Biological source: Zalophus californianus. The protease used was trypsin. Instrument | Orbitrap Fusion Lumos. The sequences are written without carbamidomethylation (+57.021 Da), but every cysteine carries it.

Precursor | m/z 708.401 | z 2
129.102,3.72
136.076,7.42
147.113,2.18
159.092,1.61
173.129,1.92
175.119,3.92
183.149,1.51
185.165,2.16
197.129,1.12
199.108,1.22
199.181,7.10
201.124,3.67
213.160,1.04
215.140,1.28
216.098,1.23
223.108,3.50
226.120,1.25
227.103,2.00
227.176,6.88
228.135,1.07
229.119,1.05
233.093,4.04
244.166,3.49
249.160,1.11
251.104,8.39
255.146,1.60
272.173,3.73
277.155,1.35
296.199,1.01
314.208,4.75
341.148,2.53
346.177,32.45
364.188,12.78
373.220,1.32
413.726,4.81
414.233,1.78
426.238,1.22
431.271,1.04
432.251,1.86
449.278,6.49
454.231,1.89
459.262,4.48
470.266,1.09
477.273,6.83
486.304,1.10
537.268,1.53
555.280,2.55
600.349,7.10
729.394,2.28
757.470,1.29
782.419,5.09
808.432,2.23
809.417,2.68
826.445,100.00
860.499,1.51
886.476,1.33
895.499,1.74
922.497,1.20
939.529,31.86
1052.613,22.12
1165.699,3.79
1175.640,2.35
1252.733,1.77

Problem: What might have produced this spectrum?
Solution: YSIIIPENLTPR 0.99

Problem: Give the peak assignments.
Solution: 136.076: imm. Y, 173.129: int SI-CO, 175.119: y1, 197.129: int LT-H2O, 199.108: int TP, 199.181: int II-CO, 201.124: int SI, 215.140: int LT, 223.108: a2, 227.103: int PE, 227.176: int II, 228.135: int NL, 233.093: b2-H2O, 251.104: b2, 255.146: y2-NH3, 272.173: y2, 296.199: int SII-H2O, 314.208: int SII, 341.148: int PEN, 346.177: b3-H2O, 364.188: b3, 373.220: y3, 413.726: y7²⁺, 426.238: int NLTP, 449.278: a4, 454.231: int IPEN, 459.262: b4-H2O, 470.266: y8²⁺, 477.273: b4, 486.304: y4, 555.280: int PENLT, 600.349: y5, 729.394: y6, 808.432: y7-H2O, 809.417: y7-NH3, 826.445: y7, 922.497: y8-NH3, 939.529: y8, 1052.613: y9, 1165.699: y10, 1252.733: y11